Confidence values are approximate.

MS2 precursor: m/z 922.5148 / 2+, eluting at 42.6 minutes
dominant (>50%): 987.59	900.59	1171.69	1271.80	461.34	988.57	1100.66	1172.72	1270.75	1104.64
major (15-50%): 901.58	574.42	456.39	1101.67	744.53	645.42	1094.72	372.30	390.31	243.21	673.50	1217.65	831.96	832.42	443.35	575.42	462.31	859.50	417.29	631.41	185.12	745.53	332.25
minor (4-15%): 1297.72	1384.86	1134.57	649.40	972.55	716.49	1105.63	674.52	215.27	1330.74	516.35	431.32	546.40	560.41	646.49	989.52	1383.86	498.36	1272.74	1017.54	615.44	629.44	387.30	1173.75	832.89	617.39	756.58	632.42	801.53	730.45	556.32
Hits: {"EIFAIVAISPSAAGLEQK": "99%"}
Chemical formula: C84H138N20O26 | Mass error: +3.2 ppm | Matched intensity: 61% | Bond coverage: 10 of 17 | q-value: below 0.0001 | Protein match: Large ribosomal subunit protein uL3 (rpl3, A9A5J4) | Protein's organism: Nitrosopumilus maritimus
Peak identities: y10 at 987.59 | y9 at 900.59 | y12 at 1171.69 | b4 at 461.34 | y10 13C at 988.57 | y11 at 1100.66 | y12 13C at 1172.72 | y13 at 1270.75 | y9 13C at 901.58 | y5 or b5 at 574.42 | y11 13C at 1101.67 | b7 at 744.53 | y6 at 645.42 | b3-H2O at 372.30 | b3 at 390.31 | b2 at 243.21 | b6 at 673.50 | b4-H2O at 443.35 | b4 13C at 462.31 | b7 13C at 745.53 | y7 at 716.49 | a2 at 215.27 | a5 at 546.40 | y6 13C at 646.49 | y14 at 1383.86 | y3-NH3 at 387.30 | y16^2 at 801.53 | b5-H2O or y5-H2O at 556.32

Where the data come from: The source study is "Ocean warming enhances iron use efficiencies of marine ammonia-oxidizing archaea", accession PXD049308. The sample was prepared from Nitrosopumilus maritimus SCM1. enzyme=trypsin. Mass spectrometer used: Orbitrap Fusion. Fragments were measured at unit resolution, so match them within 0.5 m/z.